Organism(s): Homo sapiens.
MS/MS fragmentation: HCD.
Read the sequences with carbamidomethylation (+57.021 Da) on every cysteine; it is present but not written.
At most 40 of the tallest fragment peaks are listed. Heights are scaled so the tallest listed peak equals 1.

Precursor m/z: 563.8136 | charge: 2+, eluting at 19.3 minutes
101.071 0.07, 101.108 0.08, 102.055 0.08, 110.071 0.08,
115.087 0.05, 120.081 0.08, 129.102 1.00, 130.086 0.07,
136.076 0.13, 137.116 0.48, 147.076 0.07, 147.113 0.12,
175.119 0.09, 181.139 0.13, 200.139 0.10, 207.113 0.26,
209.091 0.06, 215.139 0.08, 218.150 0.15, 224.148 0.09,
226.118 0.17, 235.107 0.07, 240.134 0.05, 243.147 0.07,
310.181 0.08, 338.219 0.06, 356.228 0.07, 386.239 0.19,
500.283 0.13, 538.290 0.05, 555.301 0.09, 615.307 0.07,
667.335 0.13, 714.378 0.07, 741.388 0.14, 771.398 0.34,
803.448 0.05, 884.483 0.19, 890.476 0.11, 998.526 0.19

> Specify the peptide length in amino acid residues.
Number of residues: 11.

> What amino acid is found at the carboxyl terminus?
Lysine, written K.

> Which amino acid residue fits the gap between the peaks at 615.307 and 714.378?
Observed 99.071, residue mass 99.068, matched to valine (V).

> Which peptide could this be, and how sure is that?
KNIGVDNPAAK (firm)

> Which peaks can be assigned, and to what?
101.108 = a1+, 129.102 = y1-H2O+, 130.086 = y1-NH3+, 147.113 = y1+, 200.139 = y2-H2O+, 218.150 = y2+, 226.118 = b2-NH3+, 240.134 = internal-PAA, 243.147 = b2+, 338.219 = b3-H2O+, 356.228 = b3+, 386.239 = y4+, 500.283 = y5+, 555.301 = precursor-NH3++, 615.307 = y6+, 714.378 = y7+, 741.388 = b7+, 771.398 = y8+, 884.483 = y9+, 998.526 = y10+

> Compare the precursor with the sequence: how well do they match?
Compared with the calculated m/z (563.8144), the error amounts to -1.4 ppm.

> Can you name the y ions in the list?
y1, y2, y4, y5, y6, y7, y8, y9 and y10.